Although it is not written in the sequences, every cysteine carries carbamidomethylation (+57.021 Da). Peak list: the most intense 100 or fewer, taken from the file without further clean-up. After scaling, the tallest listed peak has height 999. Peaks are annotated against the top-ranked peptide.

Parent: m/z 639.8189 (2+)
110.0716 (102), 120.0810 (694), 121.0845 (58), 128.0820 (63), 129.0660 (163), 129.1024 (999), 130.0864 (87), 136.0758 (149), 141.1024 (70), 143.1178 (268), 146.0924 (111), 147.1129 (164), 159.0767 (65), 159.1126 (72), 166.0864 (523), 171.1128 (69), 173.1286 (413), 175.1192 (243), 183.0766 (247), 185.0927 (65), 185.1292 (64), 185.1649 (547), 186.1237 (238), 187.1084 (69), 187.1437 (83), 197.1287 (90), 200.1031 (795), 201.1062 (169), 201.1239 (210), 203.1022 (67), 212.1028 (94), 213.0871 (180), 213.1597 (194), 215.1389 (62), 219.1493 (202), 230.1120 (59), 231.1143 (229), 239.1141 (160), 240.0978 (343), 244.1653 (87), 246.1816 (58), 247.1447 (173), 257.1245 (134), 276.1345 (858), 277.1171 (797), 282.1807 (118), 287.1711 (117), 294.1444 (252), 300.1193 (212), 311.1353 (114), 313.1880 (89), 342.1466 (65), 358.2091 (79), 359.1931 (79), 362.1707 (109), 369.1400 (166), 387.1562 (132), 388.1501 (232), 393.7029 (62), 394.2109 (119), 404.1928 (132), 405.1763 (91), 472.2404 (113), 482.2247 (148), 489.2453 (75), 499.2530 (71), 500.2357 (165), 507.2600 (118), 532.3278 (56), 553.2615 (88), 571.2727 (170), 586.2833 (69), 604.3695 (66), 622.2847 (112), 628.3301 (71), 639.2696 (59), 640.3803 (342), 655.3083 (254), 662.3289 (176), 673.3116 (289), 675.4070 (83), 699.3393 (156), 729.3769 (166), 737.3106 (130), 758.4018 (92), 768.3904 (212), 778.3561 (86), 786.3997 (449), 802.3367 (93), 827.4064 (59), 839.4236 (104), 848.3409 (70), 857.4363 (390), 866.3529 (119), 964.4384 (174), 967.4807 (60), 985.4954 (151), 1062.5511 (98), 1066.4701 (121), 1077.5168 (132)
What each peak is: 166.0864 -> y1+ +F, 294.1444 -> y2+ +Q, 159.0767 -> b2+ +TG, 287.1711 -> b3+ +K, 499.2530 -> b5+ +PD, 586.2833 -> b6+ +S, 673.3116 -> b7+ +S, 786.3997 -> b8+ +L, 393.7029 -> b8++, 857.4363 -> b9+ +A, 985.4954 -> b10+ +Q, 276.1345 -> y2-H2O+, 277.1171 -> y2-NH3+, 404.1928 -> y3-H2O+, 405.1763 -> y3-NH3+, 482.2247 -> b5-NH3+, 655.3083 -> b7-H2O+, 768.3904 -> b8-H2O+, 839.4236 -> b9-H2O+, 967.4807 -> b10-H2O+, 758.4018 -> a8+, 300.1193 -> internal PDS, 313.1880 -> internal LAQ, 359.1931 -> internal SSLA, 500.2357 -> internal PDSSL, 571.2727 -> internal PDSSLA, 120.0810 -> imm(F), 121.0845 -> imm(F) M+1
Sequence: TGKPDSSLAQQF (99%)
Molecular formula: C55H87N15O20
Calculated monoisotopic mass: 1277.6252 Da
Precursor error: -1.5 ppm
Bonds covered: 9 of 11
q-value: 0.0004
Observed mass: 1277.623 Da
Peptide ends: one end was not made by the enzyme
Order taken from the database: T1-G2, P4-D5

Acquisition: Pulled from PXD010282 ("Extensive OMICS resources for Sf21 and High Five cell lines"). The study's record names Spodoptera frugiperda and Trichoplusia ni. The sample was digested using trypsin. Fragment m/z values are singly charged equivalents where a charge could be assigned, and as recorded otherwise.